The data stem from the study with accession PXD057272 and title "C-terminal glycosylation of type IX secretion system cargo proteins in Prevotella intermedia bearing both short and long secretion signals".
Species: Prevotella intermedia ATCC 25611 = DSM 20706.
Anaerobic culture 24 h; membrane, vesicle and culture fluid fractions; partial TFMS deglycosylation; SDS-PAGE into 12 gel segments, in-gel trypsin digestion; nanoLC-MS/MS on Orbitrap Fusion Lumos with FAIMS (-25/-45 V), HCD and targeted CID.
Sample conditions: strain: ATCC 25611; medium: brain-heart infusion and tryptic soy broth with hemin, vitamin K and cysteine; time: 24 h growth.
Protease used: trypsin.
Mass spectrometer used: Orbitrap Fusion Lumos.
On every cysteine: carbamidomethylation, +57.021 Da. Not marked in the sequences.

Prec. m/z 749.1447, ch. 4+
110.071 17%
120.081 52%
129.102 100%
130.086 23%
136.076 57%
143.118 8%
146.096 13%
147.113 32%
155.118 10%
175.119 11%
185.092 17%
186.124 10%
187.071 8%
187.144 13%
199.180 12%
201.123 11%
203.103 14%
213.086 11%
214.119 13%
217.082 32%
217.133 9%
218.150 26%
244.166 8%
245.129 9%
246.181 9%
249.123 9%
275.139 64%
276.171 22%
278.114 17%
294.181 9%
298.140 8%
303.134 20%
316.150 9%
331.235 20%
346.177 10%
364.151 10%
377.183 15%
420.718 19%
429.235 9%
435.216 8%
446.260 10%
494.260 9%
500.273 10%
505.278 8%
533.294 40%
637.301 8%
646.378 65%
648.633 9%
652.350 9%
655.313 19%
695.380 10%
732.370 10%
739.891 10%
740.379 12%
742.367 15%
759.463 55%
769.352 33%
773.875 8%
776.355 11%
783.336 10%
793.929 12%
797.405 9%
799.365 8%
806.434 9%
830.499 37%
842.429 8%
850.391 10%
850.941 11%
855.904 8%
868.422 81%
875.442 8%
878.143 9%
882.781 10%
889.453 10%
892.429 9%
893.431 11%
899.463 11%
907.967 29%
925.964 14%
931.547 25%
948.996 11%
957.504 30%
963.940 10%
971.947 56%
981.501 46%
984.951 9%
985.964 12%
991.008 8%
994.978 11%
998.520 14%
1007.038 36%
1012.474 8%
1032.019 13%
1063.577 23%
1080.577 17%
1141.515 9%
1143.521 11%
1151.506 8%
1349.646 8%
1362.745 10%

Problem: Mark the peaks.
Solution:
mz,ion
147.11,y_1 +K
218.15,y_2 +A
331.24,y_3 +I
446.26,y_4 +D
533.29,y_5 +S
646.38,y_6 +L
759.46,y_7 +I
830.50,y_8 +A
931.55,y_9 +T
1362.75,y_13
793.93,y_15(2+) +HS
850.94,y_16(2+) +N
907.97,y_17(2+) +N
957.50,y_18(2+) +V
1007.04,y_19(2+) +V
1063.58,y_20(2+) +I
217.08,b_2 +TD
364.15,b_3 +F
655.31,b_5 +KY
769.35,b_6 +N
868.42,b_7 +V
981.50,b_8 +I
1080.58,b_9 +V
1032.02,b_18(2+)
129.10,y_1-H2O
130.09,y_1-NH3
201.12,y_2-NH3
429.24,y_4-NH3
842.43,y_16-NH3(2+)
949.00,y_18-NH3(2+)
998.52,y_19-NH3(2+)
637.30,b_5-H2O
185.09,int. TT-H2O
186.12,int. NV-CO
203.10,int. TT
214.12,int. NV
276.17,int. FK
278.11,int. YN
298.14,int. LSD-H2O
316.15,int. LSD
377.18,int. YNV
505.28,int. KYNV
110.07,immonium H
120.08,immonium F
136.08,immonium Y

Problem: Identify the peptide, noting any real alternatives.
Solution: TDFKYNVIVVNNHSSDKTTAILSDIAK, probability 99%